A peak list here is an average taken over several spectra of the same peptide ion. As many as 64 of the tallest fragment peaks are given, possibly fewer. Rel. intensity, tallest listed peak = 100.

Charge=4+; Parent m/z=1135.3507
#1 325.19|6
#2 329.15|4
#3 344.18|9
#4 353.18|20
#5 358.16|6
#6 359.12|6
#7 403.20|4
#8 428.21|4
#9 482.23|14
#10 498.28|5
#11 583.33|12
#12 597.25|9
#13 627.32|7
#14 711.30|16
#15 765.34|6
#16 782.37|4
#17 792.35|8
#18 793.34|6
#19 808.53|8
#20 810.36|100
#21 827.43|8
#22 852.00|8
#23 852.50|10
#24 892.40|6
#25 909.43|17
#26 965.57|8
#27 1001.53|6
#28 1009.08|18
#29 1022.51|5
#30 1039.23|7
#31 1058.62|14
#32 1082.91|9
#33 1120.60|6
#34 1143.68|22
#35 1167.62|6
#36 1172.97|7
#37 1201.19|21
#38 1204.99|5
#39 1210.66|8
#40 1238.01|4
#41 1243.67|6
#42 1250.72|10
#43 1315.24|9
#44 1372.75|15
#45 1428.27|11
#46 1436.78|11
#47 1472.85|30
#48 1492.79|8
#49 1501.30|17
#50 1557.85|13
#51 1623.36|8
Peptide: E(pyro)QLEDNVVLGTLMLEQDEVDGLVSGAVHTTANTIRPPLQLIK [99%]
PTMs: cyclisation to pyroglutamate on E1
Elemental formula: C198H329N53O66S
Intensity explained: 80%
Protein match: Phosphate acetyltransferase (pta, P0A9M8)
Residues: 488-529
Species: Escherichia coli
Ions assigned: 808.53 y7, 852.00 y15++, 965.57 y18++, 1009.08 y19++, 1058.62 y20++, 1143.68 y22++, 1201.19 y23++, 1250.72 y24++, 1315.24 y25++, 1372.75 y26++, 1436.78 y27++, 1501.30 y28++, 1557.85 y29++, 1623.36 y30++, 1172.97 y33+++, 1210.66 y34+++, 1243.67 y35+++, 353.18 b3, 482.23 b4, 597.25 b5, 711.30 b6, 810.36 b7, 909.43 b8, 1022.51 b9, 1428.27 y27-NH3++, 1492.79 y28-NH3++, 792.35 b7-H2O, 793.34 b7-NH3, 892.40 b8-NH3, 325.19 a3, 782.37 a7, 329.15 internal-DNV, 358.16 internal-LED, 359.12 internal-EDN, 403.20 internal-GTLM, 428.21 internal-DNVV, 852.50 y15++ isotope

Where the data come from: The biological material was derived from Escherichia coli. Acquired with HCD fragmentation.